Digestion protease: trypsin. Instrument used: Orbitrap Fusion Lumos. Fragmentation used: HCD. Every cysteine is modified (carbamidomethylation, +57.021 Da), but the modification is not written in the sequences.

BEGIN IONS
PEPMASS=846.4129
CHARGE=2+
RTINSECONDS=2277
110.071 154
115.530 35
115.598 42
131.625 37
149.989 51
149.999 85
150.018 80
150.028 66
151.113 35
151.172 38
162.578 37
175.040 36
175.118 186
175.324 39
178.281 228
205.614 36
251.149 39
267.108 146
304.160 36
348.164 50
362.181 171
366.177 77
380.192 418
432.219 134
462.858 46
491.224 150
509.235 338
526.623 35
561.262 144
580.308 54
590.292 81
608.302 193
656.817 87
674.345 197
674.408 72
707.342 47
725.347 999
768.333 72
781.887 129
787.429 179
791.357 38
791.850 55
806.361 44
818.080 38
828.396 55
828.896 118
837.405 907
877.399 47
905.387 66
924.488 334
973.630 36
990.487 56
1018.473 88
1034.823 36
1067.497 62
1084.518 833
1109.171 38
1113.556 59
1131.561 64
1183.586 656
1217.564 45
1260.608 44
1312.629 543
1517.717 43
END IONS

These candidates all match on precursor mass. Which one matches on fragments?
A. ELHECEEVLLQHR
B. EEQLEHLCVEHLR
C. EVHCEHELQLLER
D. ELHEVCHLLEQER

D: ELHEVCHLLEQER. Tally of matched b and y ions: 9 for A, 3 for B, 5 for C and 21 for D.

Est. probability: 99%
Peak assignments: 110.071 -> imm. H | 175.118 -> y1 | 251.149 -> int LH | 267.108 -> int HE | 304.160 -> y2 | 348.164 -> int HEV-H2O | 362.181 -> b3-H2O | 366.177 -> int HEV | 380.192 -> b3 | 432.219 -> y3 | 491.224 -> b4-H2O | 509.235 -> b4 | 561.262 -> y4 | 580.308 -> a5 | 590.292 -> b5-H2O | 608.302 -> b5 | 656.817 -> y10(2+) | 674.345 -> y5 | 725.347 -> y11(2+) | 768.333 -> b6 | 781.887 -> y12(2+) | 787.429 -> y6 | 837.405 -> p-H2O(2+) | 877.399 -> a7 | 905.387 -> b7 | 924.488 -> y7 | 990.487 -> a8 | 1018.473 -> b8 | 1067.497 -> y8-NH3 | 1084.518 -> y8 | 1113.556 -> b9-H2O | 1131.561 -> b9 | 1183.586 -> y9 | 1260.608 -> b10 | 1312.629 -> y10